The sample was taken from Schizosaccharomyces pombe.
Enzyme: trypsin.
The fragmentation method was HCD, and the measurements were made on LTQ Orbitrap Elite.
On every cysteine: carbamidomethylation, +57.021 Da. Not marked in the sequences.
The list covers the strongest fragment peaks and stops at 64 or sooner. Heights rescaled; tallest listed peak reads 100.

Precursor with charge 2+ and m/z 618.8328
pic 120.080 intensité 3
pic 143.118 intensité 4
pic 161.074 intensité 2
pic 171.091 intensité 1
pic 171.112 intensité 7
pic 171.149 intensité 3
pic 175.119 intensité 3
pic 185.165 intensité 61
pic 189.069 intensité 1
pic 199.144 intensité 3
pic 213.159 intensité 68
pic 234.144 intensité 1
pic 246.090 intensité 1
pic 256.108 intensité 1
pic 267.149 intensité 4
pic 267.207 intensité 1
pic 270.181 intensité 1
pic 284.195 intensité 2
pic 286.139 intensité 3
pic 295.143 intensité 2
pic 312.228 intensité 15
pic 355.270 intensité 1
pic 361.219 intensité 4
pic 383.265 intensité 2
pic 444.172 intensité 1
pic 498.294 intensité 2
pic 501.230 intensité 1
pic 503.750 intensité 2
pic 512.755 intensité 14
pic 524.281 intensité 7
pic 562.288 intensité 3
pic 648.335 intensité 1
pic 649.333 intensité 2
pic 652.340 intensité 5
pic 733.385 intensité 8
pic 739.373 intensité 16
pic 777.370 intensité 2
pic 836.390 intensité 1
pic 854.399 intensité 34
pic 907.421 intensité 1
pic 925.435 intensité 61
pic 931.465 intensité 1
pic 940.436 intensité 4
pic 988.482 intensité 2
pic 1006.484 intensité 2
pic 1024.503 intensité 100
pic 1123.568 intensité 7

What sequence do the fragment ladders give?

The neutral mass calculated from the precursor m/z 618.8328 and charge 2+ is 1235.651 Da.

Stepping through the y ions from the C-terminus, beginning from water plus a proton (19.018):
y1 175.119: +156.101 = R
y3 361.219: +186.100 = possibly S + V
y4 524.281: +163.062 = Y
y5 652.340: +128.059 = Q
y6 739.373: +87.033 = S
y7 854.399: +115.026 = D
y8 925.435: +71.036 = A
y9 1024.503: +99.068 = V
y10 1123.568: +99.065 = V
Going from the last y ion to the whole peptide (MH+): 113.09 = L/I

b series, N-terminal residue first, counted from a proton (1.007):
b2 213.159: +212.152 = possibly L/I + V
b3 312.228: +99.069 = V
b4 383.265: +71.037 = A
b5 498.294: +115.029 = D

Together the steps give LVVADSQY[gap 186.100]R, with each open stretch written as its mass. Read L as L or I.

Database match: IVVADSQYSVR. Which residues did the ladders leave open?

186.100 = SV (calculated 186.100)
Its calculated mass is 1235.651 Da, and the precursor gives 1235.651.

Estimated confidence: 0.99
Fragment ions: int(VA-CO) (143.118), int(VA) (171.112), int(VV-CO) (171.149), y(1)+ (175.119), a(2)+ (185.165), int(VV) (199.144), b(2)+ (213.159), int(VVA) (270.181), int(VAD) (286.139), b(3)+ (312.228), a(4)+ (355.270), y(3)+ (361.219), b(4)+ (383.265), b(5)+ (498.294), y(9)-H2O++ (503.750), y(9)++ (512.755), y(4)+ (524.281), y(10)++ (562.288), y(5)+ (652.340), y(6)+ (739.373), y(7)-H2O+ (836.390), y(7)+ (854.399), y(8)-H2O+ (907.421), y(8)+ (925.435), y(9)-H2O+ (1006.484), y(9)+ (1024.503), y(10)+ (1123.568)